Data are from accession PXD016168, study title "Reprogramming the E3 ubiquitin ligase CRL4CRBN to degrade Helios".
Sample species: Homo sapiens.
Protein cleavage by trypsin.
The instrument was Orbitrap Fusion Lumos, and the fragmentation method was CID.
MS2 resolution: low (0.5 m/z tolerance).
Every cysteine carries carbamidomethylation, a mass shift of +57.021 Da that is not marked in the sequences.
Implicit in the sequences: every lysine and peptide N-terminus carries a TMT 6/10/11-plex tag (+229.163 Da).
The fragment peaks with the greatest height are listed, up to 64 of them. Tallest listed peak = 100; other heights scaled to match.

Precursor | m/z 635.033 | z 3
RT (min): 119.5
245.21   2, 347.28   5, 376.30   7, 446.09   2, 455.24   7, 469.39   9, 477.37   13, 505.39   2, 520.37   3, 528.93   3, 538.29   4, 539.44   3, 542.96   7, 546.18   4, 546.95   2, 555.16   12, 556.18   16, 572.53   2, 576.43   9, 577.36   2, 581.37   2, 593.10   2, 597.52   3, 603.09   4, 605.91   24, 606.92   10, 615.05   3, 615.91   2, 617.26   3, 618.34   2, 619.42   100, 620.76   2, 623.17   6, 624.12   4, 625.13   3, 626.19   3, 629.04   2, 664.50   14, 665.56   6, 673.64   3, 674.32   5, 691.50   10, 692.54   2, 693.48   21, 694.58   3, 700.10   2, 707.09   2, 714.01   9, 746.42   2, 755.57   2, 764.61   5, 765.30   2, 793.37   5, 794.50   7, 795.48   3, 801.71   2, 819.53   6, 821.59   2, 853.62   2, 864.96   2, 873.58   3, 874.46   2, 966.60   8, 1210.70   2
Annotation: y1 (376.30) | y2 (477.37) | y3 (576.43) | y4 (691.50) | y5 (819.53) | y6 (966.60) | y8 (1210.70) | y8++ (605.91) | b5 (693.48) | b5++ (347.28) | b7++ (469.39) | b8++ (542.96) | b10++ (664.50) | b11++ (714.01) | b12++ (764.61) | b12-H2O++ (755.57) | y3 iso1 (577.36) | y4 iso1 (692.54) | b5 iso1 (694.58)
Sequence: AALAHPFFQDVTK (0.99)
Formula: C84[13C]8H141N19[15N]2O22 | Calculated mass: 1902.0769 Da | Protein: Cyclin-dependent kinase 2 (CDK2, P24941) | Residues: 279-291 | Observed mass: 1902.077 Da | Order taken from the database: A1-H5, P6-F7